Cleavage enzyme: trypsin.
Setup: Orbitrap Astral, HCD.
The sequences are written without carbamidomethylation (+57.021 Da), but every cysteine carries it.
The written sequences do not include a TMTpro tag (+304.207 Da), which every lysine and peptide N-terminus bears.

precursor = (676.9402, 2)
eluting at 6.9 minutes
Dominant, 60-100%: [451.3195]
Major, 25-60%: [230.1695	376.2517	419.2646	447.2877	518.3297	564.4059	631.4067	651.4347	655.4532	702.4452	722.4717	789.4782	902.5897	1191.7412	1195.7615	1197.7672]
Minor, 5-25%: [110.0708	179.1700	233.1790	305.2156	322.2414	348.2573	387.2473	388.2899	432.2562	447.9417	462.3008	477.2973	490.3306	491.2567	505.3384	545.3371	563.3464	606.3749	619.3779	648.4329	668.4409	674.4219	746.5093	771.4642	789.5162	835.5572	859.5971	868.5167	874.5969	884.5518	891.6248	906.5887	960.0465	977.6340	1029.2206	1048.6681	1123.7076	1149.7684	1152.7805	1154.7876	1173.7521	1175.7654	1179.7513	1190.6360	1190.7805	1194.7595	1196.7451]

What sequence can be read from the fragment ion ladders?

The uncharged mass of the precursor at m/z 676.9402 (2+) is 1351.866 Da.

From a start of water plus a proton (19.018), the y ions read from the C-terminal end:
y1 451.3195: +432.3017 = K(+304.21)
y2 564.4059: +113.0864 = L/I
y3 651.4347: +87.0288 = S
y4 722.4717: +71.0370 = A
y5 835.5572: +113.0855 = L/I
y6 906.5887: +71.0315 = A
y7 977.6340: +71.0453 = A
Last y ion to whole peptide (MH+): 375.24 = A with the terminal +304.21

b-ion series, N-terminus onward, starting at 1.007 (a proton):
b1 376.2517: +375.2444 = A with the terminal +304.21
b2 447.2877: +71.0360 = A
b3 518.3297: +71.0420 = A
b4 631.4067: +113.0770 = L/I
b5 702.4452: +71.0385 = A
b6 789.4782: +87.0330 = S
What is left from the last b ion to MH+ less water: 545.38 = a gap that may be K(+304.21) + L/I (this step gives no order)

Matched to AAALASLK, 1351.868 Da calc. The mass differences alone cannot distinguish L from I.

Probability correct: 0.99
Assignments: y1 (451.3195), b1 (376.2517), b5 (702.4452), b3 (518.3297), y3 (651.4347), b4 (631.4067), b6 (789.4782), b2 (447.2877), y2 (564.4059), y4 (722.4717), cleaved tag (305.2156), y6 (906.5887), y7 (977.6340), a1 (348.2573), y5 (835.5572), b6-H2O (771.4642), b7-H2O (884.5518), a3 (490.3306)